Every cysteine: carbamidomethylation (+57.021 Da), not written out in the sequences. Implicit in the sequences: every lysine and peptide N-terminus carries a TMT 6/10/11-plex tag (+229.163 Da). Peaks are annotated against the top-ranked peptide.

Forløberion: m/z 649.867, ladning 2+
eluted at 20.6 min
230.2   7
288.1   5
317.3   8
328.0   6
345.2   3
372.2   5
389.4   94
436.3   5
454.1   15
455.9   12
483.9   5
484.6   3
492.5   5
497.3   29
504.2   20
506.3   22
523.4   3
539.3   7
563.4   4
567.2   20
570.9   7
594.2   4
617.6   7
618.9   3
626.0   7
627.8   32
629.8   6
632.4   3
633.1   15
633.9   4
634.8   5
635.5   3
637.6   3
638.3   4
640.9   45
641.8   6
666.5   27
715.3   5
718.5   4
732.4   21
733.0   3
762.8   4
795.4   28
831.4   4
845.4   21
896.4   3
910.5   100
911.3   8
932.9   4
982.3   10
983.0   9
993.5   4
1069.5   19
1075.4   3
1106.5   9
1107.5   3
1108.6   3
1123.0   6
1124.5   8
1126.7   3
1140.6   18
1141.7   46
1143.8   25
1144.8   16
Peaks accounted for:
* 288.1 = y2 +LR
* 389.4 = y3 +T
* 504.2 = y4 +D
* 633.1 = y5 +E
* 732.4 = y6 +V
* 845.4 = y7 +L
* 982.3 = y8 +H
* 454.1 = b2 +SH
* 567.2 = b3 +L
* 666.5 = b4 +V
* 795.4 = b5 +E
* 910.5 = b6 +D
* 455.9 = b6(2+)
* 506.3 = b7(2+) +T
* 1124.5 = b8 +L
* 372.2 = y3-17
* 715.3 = y6-17
* 436.3 = b2-18
* 993.5 = b7-18
* 1106.5 = b8-18
* 539.3 = a3
* 317.3 = b1 or y5(2+)
* 640.9 = parent-18(2+)
* 633.9 = y5 isotope
* 911.3 = b6 isotope
* 1107.5 = b8-18 isotope
Match: SHLVEDTLR (high)
Modified residues: only the fixed ones; Elemental formula: C53[13C]4H96N15[15N]O18; Matched intensity: 61%; Cleavages seen: 8 of 8; Source protein: E3 ISG15--protein ligase Herc6 (Herc6, F2Z461); Species: Mus musculus; Precursor neutral mass: 1297.719 Da; Stretches of unproven order: none

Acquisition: The study covers Homo sapiens and Mus musculus. The study asks how the CTLH (GID) ubiquitin ligase complex, directed by YPEL5, eliminates RNA-regulatory proteins during late erythropoiesis. These runs are the 12 basic reversed-phase fractions of one TMT-multiplexed proteomics experiment on sorted blood reticulocytes, apparently comparing mice deficient in UBE2H or MAEA (CTLH pathway components) with controls. Recorded for this sample: material: sorted blood reticulocytes; method: TMT multiplexed, SPS-MS3 with FAIMS; fraction: BPRP fraction 12. enzyme=trypsin. Fragmentation mode: CID. Fragment masses are of low resolution, good to about 0.5 m/z.